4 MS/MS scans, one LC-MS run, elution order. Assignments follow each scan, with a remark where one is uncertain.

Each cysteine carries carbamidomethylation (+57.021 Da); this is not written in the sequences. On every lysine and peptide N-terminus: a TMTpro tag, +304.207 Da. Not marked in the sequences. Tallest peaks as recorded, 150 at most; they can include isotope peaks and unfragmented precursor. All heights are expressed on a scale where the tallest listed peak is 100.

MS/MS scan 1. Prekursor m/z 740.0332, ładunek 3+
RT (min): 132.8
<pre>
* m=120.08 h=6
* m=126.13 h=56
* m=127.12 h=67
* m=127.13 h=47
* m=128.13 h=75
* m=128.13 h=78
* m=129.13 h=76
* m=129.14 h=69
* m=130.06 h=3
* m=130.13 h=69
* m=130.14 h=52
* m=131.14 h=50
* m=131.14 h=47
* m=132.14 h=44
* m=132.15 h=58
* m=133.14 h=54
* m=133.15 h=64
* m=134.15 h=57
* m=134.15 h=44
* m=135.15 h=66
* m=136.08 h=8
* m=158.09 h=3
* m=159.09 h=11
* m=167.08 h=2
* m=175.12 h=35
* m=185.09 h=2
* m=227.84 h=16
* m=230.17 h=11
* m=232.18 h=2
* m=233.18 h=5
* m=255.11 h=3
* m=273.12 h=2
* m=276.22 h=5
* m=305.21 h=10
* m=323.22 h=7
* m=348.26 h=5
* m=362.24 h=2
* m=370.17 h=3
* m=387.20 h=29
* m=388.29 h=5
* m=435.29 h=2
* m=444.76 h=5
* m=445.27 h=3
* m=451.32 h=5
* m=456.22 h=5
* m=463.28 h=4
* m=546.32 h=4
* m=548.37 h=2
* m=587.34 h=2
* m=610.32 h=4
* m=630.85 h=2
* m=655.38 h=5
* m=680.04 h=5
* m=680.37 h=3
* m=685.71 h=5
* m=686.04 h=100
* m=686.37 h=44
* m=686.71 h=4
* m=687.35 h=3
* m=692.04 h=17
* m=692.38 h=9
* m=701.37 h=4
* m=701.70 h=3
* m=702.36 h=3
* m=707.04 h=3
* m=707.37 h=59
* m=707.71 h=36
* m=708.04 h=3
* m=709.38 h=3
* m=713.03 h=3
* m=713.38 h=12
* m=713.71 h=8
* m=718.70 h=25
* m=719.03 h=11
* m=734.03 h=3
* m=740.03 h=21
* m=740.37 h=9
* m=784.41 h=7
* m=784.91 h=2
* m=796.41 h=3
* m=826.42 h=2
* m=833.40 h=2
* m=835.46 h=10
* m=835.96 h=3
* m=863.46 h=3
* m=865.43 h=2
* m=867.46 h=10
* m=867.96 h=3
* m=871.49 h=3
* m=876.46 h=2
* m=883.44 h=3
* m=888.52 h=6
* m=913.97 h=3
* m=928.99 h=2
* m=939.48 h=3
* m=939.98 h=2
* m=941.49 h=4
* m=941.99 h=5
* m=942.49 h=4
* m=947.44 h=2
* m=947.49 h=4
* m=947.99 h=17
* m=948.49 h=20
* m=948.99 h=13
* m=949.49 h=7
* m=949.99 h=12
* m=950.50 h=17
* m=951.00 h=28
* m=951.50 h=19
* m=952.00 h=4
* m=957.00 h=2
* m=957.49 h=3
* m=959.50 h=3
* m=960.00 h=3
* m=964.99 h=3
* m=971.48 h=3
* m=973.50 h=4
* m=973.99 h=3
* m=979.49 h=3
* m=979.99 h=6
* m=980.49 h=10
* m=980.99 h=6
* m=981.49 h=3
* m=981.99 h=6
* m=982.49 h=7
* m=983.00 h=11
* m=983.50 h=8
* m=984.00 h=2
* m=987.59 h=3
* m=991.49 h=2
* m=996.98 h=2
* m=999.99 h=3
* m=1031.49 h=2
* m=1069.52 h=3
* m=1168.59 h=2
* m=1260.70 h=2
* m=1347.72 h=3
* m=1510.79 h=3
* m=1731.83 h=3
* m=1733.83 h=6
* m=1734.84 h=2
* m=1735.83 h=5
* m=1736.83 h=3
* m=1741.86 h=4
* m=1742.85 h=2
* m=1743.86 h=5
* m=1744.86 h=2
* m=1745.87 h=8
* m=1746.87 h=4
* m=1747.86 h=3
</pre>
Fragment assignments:
- 175.12: y1
- 387.20: y3
- 362.24: b1
- 463.28: b2
- 610.32: b3
- 947.44: b6
- 158.09: y1-NH3
- 273.12: y2-NH3
- 370.17: y3-NH3
- 456.22: y4-H3PO4
- 888.52: y5-H3PO4
- 444.76: y5-H3PO4++
- 987.59: y6-H3PO4
- 587.34: y7-H3PO4++
- 1260.70: y8-H3PO4
- 630.85: y8-H3PO4++
- 1347.72: y9-H3PO4
- 1510.79: y10-H3PO4
- 445.27: b2-H2O
- 546.32: b3-CH4SO
- 709.38: b4-CH4SO
- 796.41: b5-CH4SO
- 883.44: b6-CH4SO
- 1069.52: b7-CH4SO
- 1168.59: b8-CH4SO
- 867.46: b10-H3PO4++
- 973.50: b12-H3PO4++
- 435.29: a2
- 707.37: prec-H3PO4+++
- 718.70: prec-CH4SO+++
- 734.03: prec-H2O+++
- 740.03: prec+++
- 136.08: imm Y
- 159.09: imm W
- 305.21: tag ion
- 126.13: tag reporter
- 127.12: tag reporter
- 127.13: tag reporter
- 128.13: tag reporter
- 128.13: tag reporter
- 129.13: tag reporter
- 129.14: tag reporter
- 130.13: tag reporter
- 130.14: tag reporter
- 131.14: tag reporter
- 131.14: tag reporter
- 132.14: tag reporter
- 132.15: tag reporter
- 133.14: tag reporter
- 133.15: tag reporter
- 134.15: tag reporter
- 134.15: tag reporter
- 135.15: tag reporter
- 707.71: prec-H3PO4+++ M+1
- 708.04: prec-H3PO4+++ M+2
- 719.03: prec-CH4SO+++ M+1
- 740.37: prec+++ M+1
- 867.96: b10-H3PO4++ M+1
Proposed peptide: GTM[Oxidation]YSSWVKS[Phospho]PDR, very strong, 99%

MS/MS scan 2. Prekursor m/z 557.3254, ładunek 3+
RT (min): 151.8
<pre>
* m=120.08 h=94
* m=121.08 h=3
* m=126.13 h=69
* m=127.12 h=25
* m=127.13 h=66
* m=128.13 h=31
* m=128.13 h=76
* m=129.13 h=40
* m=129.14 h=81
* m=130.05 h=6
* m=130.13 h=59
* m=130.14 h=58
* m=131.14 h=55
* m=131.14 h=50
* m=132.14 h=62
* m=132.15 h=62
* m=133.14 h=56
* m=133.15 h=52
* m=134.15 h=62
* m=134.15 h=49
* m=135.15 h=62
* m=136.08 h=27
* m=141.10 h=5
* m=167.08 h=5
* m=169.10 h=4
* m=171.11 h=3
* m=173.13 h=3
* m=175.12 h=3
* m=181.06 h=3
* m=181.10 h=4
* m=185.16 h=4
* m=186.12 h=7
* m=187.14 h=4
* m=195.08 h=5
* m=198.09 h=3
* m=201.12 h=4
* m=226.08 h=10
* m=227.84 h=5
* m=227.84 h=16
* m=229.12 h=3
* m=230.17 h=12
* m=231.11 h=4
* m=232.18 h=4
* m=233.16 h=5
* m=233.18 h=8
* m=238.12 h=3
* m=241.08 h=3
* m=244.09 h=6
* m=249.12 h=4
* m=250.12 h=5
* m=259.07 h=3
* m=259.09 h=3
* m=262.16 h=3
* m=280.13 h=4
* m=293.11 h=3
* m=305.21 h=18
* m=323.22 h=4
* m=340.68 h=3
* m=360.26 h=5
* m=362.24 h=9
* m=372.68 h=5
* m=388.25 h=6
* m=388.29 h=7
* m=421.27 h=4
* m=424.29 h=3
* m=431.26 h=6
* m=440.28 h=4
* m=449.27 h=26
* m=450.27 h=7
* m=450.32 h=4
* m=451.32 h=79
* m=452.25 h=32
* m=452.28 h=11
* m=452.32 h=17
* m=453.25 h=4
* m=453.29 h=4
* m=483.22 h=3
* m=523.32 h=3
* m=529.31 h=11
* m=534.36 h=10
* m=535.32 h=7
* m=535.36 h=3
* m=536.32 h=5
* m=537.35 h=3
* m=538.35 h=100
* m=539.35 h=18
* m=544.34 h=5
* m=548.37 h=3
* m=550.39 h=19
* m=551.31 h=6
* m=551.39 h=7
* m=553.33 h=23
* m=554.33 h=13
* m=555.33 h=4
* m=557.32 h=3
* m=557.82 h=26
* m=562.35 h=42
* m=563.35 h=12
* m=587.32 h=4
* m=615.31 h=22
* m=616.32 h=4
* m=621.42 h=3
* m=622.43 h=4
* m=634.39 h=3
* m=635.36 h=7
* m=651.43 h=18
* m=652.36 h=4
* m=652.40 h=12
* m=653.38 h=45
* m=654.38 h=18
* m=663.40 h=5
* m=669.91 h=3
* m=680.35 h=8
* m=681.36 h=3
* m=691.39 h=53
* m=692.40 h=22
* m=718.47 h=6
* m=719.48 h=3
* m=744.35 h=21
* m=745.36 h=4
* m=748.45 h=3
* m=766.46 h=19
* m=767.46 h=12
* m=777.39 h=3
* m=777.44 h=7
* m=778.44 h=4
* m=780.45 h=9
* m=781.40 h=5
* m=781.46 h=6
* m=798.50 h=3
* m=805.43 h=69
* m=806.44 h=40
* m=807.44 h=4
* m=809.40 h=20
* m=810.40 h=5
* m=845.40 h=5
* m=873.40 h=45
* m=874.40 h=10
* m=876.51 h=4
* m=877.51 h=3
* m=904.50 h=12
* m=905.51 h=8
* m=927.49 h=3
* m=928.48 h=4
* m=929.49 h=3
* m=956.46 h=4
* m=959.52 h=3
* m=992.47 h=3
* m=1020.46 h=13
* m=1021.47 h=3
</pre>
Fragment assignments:
- 451.32: y1
- 538.35: y2
- 653.38: y3
- 766.46: y4
- 362.24: b1
- 449.27: b2
- 562.35: b3
- 691.39: b4
- 805.43: b5
- 904.50: b6
- 635.36: y3-H2O
- 748.45: y4-H2O
- 431.26: b2-H2O
- 544.34: b3-H2O
- 421.27: a2
- 534.36: a3
- 663.40: a4
- 777.44: a5
- 876.51: a6
- 557.32: prec+++
- 173.13: int(SL-CO)
- 201.12: int(SL)
- 226.08: int(EN-H2O)
- 229.12: int(LD)
- 244.09: int(EN)
- 305.21: tag ion
- 126.13: tag reporter
- 127.12: tag reporter
- 127.13: tag reporter
- 128.13: tag reporter
- 128.13: tag reporter
- 129.13: tag reporter
- 129.14: tag reporter
- 130.13: tag reporter
- 130.14: tag reporter
- 131.14: tag reporter
- 131.14: tag reporter
- 132.14: tag reporter
- 132.15: tag reporter
- 133.14: tag reporter
- 133.15: tag reporter
- 134.15: tag reporter
- 134.15: tag reporter
- 135.15: tag reporter
- 450.27: b2 M+1
- 452.32: y1 M+1
- 535.36: a3 M+1
- 539.35: y2 M+1
- 563.35: b3 M+1
- 654.38: y3 M+1
- 692.40: b4 M+1
- 767.46: y4 M+1
- 778.44: a5 M+1
- 806.44: b5 M+1
- 807.44: b5 M+2
- 877.51: a6 M+1
- 905.51: b6 M+1
Proposed peptide: GSLENVLDSK, very strong, 99%

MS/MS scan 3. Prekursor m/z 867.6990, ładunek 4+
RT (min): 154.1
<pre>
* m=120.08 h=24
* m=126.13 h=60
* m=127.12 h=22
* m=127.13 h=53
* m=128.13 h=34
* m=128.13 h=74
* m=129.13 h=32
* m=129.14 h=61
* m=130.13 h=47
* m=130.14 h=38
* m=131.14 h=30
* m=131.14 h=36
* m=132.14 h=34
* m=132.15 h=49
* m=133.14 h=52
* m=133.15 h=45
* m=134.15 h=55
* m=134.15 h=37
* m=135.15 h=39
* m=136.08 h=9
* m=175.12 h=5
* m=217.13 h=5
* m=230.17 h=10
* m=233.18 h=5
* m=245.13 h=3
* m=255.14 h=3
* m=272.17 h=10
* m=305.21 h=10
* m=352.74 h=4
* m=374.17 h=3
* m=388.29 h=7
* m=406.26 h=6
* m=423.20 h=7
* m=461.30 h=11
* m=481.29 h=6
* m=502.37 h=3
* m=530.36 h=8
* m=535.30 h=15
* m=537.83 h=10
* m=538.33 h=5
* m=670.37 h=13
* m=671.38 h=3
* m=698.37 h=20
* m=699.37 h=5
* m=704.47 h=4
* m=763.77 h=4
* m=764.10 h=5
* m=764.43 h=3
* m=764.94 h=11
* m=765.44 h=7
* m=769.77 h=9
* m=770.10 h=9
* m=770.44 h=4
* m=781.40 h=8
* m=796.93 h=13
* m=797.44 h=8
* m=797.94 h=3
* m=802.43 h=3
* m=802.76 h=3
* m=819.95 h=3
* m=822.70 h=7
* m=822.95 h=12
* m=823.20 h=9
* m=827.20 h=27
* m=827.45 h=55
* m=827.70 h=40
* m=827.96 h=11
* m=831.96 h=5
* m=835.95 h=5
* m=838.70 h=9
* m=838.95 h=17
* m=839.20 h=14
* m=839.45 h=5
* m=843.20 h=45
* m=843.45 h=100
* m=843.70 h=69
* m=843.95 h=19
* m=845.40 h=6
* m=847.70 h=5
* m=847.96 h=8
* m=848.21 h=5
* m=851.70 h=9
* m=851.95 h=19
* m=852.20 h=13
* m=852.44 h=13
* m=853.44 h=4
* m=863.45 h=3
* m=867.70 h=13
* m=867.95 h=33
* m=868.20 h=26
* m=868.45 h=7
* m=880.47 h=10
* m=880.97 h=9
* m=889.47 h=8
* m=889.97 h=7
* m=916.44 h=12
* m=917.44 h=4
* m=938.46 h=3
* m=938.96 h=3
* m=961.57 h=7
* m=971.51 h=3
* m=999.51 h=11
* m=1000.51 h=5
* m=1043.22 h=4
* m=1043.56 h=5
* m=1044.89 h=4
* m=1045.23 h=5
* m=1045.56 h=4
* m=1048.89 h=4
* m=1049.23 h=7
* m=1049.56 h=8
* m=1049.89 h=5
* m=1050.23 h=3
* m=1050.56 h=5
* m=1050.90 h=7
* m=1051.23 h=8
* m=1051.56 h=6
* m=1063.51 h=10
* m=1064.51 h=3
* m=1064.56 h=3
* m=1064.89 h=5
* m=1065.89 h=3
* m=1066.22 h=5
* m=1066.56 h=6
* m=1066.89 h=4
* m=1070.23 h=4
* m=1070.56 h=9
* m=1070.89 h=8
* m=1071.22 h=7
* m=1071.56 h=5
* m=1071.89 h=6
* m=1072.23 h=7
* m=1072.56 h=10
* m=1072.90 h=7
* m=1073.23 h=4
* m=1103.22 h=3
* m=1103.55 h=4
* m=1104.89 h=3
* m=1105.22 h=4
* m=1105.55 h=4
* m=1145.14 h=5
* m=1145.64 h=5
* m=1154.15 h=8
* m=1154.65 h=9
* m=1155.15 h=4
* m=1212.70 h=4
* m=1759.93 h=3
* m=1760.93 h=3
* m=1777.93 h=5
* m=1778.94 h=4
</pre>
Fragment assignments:
- 175.12: y1
- 272.17: y2
- 704.47: y3
- 352.74: y3++
- 961.57: y6
- 481.29: y6++
- 537.83: y7++
- 938.46: y14++
- 802.43: y16+++
- 406.26: b1
- 535.30: b2
- 698.37: b3
- 845.40: b4
- 916.44: b5
- 1063.51: b6
- 796.93: b8++
- 1070.56: b13++
- 255.14: y2-NH3
- 1777.93: y14-H3PO4
- 889.47: y14-H3PO4++
- 1154.15: y16-H3PO4++
- 781.40: b4-CH4SO
- 852.44: b5-CH4SO
- 999.51: b6-CH4SO
- 670.37: a3
- 843.20: prec-H3PO4++++
- 851.70: prec-CH4SO++++
- 863.45: prec-NH3++++
- 867.70: prec++++
- 374.17: int(PFE)
- 120.08: imm F
- 136.08: imm Y
- 305.21: tag ion
- 126.13: tag reporter
- 127.12: tag reporter
- 127.13: tag reporter
- 128.13: tag reporter
- 128.13: tag reporter
- 129.13: tag reporter
- 129.14: tag reporter
- 130.13: tag reporter
- 130.14: tag reporter
- 131.14: tag reporter
- 131.14: tag reporter
- 132.14: tag reporter
- 132.15: tag reporter
- 133.14: tag reporter
- 133.15: tag reporter
- 134.15: tag reporter
- 134.15: tag reporter
- 135.15: tag reporter
- 538.33: y7++ M+1
- 671.38: a3 M+1
- 699.37: b3 M+1
- 797.44: b8++ M+1
- 797.94: b8++ M+2
- 802.76: y16+++ M+1
- 843.45: prec-H3PO4++++ M+1
- 843.70: prec-H3PO4++++ M+2
- 843.95: prec-H3PO4++++ M+3
- 851.95: prec-CH4SO++++ M+1
- 852.20: prec-CH4SO++++ M+2
- 853.44: b5-CH4SO M+1
- 867.95: prec++++ M+1
- 868.20: prec++++ M+2
- 868.45: prec++++ M+3
- 889.97: y14-H3PO4++ M+1
- 917.44: b5 M+1
- 938.96: y14++ M+1
- 1000.51: b6-CH4SO M+1
- 1064.51: b6 M+1
- 1154.65: y16-H3PO4++ M+1
- 1155.15: y16-H3PO4++ M+2
- 1778.94: y14-H3PO4 M+1
Proposed peptide: TEYM[Oxidation]AFPKPFESSSS[Phospho]IGAEKPR, very weak, 30%; else TEYM[Oxidation]AFPKPFESSS[Phospho]SIGAEKPR, very weak, 25%; else TEYM[Oxidation]AFPKPFES[Phospho]SSSIGAEKPR, very weak, 25%; else TEYM[Oxidation]AFPKPFESS[Phospho]SSIGAEKPR, very weak, 20%

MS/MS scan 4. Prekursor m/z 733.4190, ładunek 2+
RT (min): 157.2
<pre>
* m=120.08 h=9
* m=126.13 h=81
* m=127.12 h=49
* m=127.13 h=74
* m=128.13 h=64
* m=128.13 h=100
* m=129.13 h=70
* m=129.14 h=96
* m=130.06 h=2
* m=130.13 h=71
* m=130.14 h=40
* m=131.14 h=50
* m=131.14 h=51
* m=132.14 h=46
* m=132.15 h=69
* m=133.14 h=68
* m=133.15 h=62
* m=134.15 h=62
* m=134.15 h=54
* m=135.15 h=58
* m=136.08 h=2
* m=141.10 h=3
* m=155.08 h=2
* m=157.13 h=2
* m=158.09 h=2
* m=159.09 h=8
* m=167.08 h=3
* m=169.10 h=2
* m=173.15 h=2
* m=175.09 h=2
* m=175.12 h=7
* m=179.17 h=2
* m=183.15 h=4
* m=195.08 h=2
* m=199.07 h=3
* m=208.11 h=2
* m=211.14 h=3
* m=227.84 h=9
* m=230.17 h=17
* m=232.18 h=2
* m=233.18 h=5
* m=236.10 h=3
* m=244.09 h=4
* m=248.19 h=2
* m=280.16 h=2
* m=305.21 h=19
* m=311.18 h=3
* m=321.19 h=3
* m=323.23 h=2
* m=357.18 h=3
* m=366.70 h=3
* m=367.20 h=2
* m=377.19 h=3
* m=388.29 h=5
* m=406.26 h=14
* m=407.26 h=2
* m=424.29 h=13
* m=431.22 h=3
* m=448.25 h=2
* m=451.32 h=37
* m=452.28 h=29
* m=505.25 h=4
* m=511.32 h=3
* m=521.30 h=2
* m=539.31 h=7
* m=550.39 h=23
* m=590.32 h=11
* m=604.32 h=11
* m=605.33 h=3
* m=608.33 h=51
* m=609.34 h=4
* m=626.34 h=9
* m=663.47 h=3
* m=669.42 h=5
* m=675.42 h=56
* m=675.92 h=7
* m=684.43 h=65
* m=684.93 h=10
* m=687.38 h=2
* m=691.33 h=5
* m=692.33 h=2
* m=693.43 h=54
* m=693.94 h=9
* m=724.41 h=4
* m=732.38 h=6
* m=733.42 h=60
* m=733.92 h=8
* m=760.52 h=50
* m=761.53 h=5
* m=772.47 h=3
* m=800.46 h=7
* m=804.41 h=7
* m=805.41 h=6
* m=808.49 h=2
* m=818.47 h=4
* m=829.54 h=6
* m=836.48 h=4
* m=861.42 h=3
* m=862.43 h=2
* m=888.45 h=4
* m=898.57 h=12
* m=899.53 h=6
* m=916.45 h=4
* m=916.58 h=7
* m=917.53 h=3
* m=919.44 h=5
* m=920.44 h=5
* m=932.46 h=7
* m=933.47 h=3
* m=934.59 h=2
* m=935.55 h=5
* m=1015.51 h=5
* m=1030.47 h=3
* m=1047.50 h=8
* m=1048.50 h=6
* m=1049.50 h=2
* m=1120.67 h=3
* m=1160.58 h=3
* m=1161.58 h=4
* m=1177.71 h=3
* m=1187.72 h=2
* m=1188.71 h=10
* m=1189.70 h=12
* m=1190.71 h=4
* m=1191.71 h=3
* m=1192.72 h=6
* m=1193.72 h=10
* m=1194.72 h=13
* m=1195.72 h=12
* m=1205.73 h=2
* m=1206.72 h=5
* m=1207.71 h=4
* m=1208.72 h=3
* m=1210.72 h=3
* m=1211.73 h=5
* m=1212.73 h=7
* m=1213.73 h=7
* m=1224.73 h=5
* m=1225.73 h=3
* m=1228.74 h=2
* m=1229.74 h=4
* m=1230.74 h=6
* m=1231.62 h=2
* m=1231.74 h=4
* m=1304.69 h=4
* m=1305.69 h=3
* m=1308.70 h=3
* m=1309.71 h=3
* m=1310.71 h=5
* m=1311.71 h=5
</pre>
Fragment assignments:
- 451.32: y1
- 550.39: y2
- 663.47: y3
- 760.52: y4
- 452.28: b1
- 539.31: b2
- 916.45: b5
- 1015.51: b6
- 829.54: y5-H3PO4
- 916.58: y6-H3PO4
- 521.30: b2-H2O
- 608.33: b3-H3PO4
- 818.47: b5-H3PO4
- 917.53: b6-H3PO4
- 424.29: a1
- 511.32: a2
- 888.45: a5
- 684.43: prec-H3PO4++
- 724.41: prec-H2O++
- 733.42: prec++
- 120.08: imm F
- 305.21: tag ion
- 126.13: tag reporter
- 127.12: tag reporter
- 127.13: tag reporter
- 128.13: tag reporter
- 128.13: tag reporter
- 129.13: tag reporter
- 129.14: tag reporter
- 130.13: tag reporter
- 130.14: tag reporter
- 131.14: tag reporter
- 131.14: tag reporter
- 132.14: tag reporter
- 132.15: tag reporter
- 133.14: tag reporter
- 133.15: tag reporter
- 134.15: tag reporter
- 134.15: tag reporter
- 135.15: tag reporter
- 609.34: b3-H3PO4 M+1
- 684.93: prec-H3PO4++ M+1
- 733.92: prec++ M+1
- 761.53: y4 M+1
Proposed peptide: FSS[Phospho]PIVK, very strong, 99%

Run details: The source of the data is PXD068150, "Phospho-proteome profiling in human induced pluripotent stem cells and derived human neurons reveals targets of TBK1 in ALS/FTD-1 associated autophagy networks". Biological source: Homo sapiens. The study identifies TBK1 phosphorylation targets linked to ALS/FTD by comparing isogenic induced pluripotent stem cell lines with different TBK1 genotypes, both as proliferating stem cells and as induced excitatory neurons. Samples were multiplexed with TMTpro 18-plex labels and analysed by phosphoproteomics normalised to protein abundance. Sample details: method: TMTpro 18-plex, Orbitrap HCD MS2. The protein sample was treated with trypsin for digestion. These are HCD spectra.